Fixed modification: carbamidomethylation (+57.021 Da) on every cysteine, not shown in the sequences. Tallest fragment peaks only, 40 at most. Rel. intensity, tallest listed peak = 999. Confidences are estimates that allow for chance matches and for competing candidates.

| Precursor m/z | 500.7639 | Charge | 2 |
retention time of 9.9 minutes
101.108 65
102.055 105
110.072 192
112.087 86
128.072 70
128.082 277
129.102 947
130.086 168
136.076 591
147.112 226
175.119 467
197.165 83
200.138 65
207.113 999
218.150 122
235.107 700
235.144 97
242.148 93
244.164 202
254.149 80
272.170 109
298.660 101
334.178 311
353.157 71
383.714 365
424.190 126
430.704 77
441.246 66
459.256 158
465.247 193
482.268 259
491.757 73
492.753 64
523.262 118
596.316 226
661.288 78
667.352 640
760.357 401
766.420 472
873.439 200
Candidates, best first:
1) AYVAHNTPK (confidence 99%)
Modified residues: none
Elemental formula: C45H69N13O13
Precursor error: -0.5 ppm
Matched intensity: 69%
Protein match: Uncharacterized protein (AXG93_1964s1050, A0A176VW70)
Precursor neutral mass: 999.513 Da
Residues whose order the peaks leave open: N6-T7
Labelled peaks:
101.108 65 <imm. K>
102.055 105 <?>
110.072 192 <imm. H>
112.087 86 <?>
128.072 70 <?>
128.082 277 <?>
129.102 947 <y(1)-H2O>
130.086 168 <y(1)-NH3>
136.076 591 <imm. Y>
147.112 226 <y(1)>
175.119 467 <?>
197.165 83 <?>
200.138 65 <?>
207.113 999 <a(2)>
218.150 122 <?>
235.107 700 <b(2)>
235.144 97 <?>
242.148 93 <?>
244.164 202 <y(2)>
254.149 80 <?>
272.170 109 <?>
298.660 101 <y(5)++>
334.178 311 <b(3)>
353.157 71 <internal-HNT>
383.714 365 <y(7)++>
424.190 126 <?>
430.704 77 <?>
441.246 66 <y(4)-H2O>
459.256 158 <y(4)>
465.247 193 <y(8)++>
482.268 259 <?>
491.757 73 <precursor-H2O++>
492.753 64 <?>
523.262 118 <?>
596.316 226 <y(5)>
661.288 78 <?>
667.352 640 <y(6)>
760.357 401 <?>
766.420 472 <y(7)>
873.439 200 <?>

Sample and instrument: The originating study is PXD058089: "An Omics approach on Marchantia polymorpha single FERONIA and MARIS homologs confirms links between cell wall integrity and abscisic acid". The sample comes from Marchantia polymorpha. Proteins were proteolysed with trypsin. Fragment spectra were generated by HCD and measured on Q Exactive Plus.